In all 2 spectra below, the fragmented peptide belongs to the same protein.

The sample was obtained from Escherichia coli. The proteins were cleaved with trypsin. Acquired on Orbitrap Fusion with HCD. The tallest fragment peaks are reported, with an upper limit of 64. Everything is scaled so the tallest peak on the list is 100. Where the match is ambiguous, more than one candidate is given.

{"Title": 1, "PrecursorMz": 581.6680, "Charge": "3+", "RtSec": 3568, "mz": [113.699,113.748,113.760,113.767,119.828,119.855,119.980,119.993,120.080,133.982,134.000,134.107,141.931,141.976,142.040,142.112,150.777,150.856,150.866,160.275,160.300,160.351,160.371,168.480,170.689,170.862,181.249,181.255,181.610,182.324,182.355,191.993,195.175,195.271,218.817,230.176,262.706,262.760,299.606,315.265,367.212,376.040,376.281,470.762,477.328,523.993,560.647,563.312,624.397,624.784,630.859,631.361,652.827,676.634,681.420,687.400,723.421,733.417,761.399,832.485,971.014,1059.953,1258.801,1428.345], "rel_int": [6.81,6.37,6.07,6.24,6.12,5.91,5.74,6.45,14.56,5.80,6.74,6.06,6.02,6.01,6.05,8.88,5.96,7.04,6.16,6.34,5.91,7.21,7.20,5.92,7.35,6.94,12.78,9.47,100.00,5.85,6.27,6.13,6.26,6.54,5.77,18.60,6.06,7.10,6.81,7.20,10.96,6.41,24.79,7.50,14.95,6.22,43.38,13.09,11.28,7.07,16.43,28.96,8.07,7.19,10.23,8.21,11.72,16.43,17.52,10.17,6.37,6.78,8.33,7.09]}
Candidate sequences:
  (tmt)-SM(ox)VIGVTEGFTK(tmt) - 0.99
Identified fragments: 376.281: y1, 477.328: y2, 624.397: y3, 681.420: y4, 563.312: b3, 733.417: b5, 832.485: b6, 120.080: F immonium

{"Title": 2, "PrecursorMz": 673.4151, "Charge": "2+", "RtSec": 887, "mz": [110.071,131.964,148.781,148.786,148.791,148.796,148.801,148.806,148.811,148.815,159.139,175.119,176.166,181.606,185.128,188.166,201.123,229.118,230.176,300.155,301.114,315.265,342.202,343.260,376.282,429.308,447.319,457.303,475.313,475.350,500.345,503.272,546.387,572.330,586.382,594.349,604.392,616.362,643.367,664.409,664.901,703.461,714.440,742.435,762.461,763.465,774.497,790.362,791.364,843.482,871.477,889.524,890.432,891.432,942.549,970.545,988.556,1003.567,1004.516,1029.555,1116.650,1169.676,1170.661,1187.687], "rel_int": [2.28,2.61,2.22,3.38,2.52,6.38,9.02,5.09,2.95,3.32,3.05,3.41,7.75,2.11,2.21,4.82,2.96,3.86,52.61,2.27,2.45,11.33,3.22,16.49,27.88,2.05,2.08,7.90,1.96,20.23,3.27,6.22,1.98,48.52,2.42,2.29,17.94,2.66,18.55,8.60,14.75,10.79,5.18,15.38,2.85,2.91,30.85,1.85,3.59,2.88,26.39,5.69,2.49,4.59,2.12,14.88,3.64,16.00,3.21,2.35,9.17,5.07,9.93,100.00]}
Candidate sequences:
  (tmt)-LNDAVEVK(tmt) - 0.99
Identified fragments: 376.282: y1, 475.350: y2, 604.392: y3, 703.461: y4, 774.497: y5, 889.524: y6, 1003.567: y7, 343.260: b1, 457.303: b2, 572.330: b3, 643.367: b4, 742.435: b5, 871.477: b6, 970.545: b7, 586.382: y3-H2O, 315.265: a1, 429.308: a2, 714.440: a5, 843.482: a6, 942.549: a7, 664.409: p-H2O(2+), 664.901: p-NH3(2+), 201.123: internal-VE-CO, 229.118: internal-VE, 301.114: internal-NDA

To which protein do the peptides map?
Large ribosomal subunit protein uL6 (rplF, P0AG57).

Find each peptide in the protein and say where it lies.
LNDAVEVK (37-44), SMVIGVTEGFTK (74-85).

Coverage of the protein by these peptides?
They cover 20 of 177 residues (11%).